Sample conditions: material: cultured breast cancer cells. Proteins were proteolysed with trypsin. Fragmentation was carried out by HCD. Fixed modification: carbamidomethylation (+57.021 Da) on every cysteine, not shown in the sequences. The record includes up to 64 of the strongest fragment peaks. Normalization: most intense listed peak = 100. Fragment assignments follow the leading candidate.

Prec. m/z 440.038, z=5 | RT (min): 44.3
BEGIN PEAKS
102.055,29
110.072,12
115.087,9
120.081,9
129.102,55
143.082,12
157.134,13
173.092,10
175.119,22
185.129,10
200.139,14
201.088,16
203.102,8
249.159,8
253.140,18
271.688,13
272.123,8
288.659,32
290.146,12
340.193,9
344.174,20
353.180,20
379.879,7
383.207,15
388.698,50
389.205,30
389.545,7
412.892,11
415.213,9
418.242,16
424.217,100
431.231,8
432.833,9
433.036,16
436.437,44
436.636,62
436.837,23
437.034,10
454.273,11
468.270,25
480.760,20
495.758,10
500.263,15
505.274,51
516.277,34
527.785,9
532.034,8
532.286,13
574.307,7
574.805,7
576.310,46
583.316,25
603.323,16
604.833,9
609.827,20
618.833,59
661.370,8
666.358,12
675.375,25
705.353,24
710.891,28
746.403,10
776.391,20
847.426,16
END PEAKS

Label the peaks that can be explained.
* 102.055 = immonium E
* 110.072 = immonium H
* 115.087 = internal AA-CO
* 143.082 = internal AA
* 157.134 = internal AL-CO
* 173.092 = internal EA-CO
* 175.119 = y(1)
* 185.129 = internal AL
* 200.139 = b(2)
* 201.088 = internal EA
* 253.140 = y(4)++
* 272.123 = internal AAE
* 288.659 = y(5)++
* 290.146 = y(2)
* 344.174 = y(6)-H2O++
* 353.180 = y(6)++
* 388.698 = y(7)++
* 412.892 = b(11)+++
* 415.213 = y(8)-H2O++
* 418.242 = y(3)
* 424.217 = y(8)++
* 436.437 = precursor-H2O^5
* 436.636 = precursor-NH3^5
* 436.837 = precursor-NH3^5 isotope
* 437.034 = precursor-NH3^5 2nd isotope
* 468.270 = b(8)++
* 480.760 = y(9)++
* 505.274 = y(4)
* 516.277 = y(10)++
* 574.307 = b(10)-H2O++
* 574.805 = b(10)-NH3++
* 576.310 = y(5)
* 583.316 = b(10)++
* 609.827 = b(11)-H2O++
* 618.833 = b(11)++
* 675.375 = b(12)++
* 705.353 = y(6)
* 710.891 = b(13)++
* 776.391 = y(7)
* 847.426 = y(8)

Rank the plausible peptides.
AKKELEVHTEALAAEASKDR (confidence 0.99)

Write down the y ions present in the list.
y1, y2, y3, y4, y5, y6, y7, y8, y9 and y10.

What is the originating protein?
Serine/threonine-protein kinase MRCK alpha (CDC42BPA, Q5VT25), residues 627 to 646.

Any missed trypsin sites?
3 altogether: after K2, K3 and K18.

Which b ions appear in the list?
b2, b8, b10, b11, b12 and b13.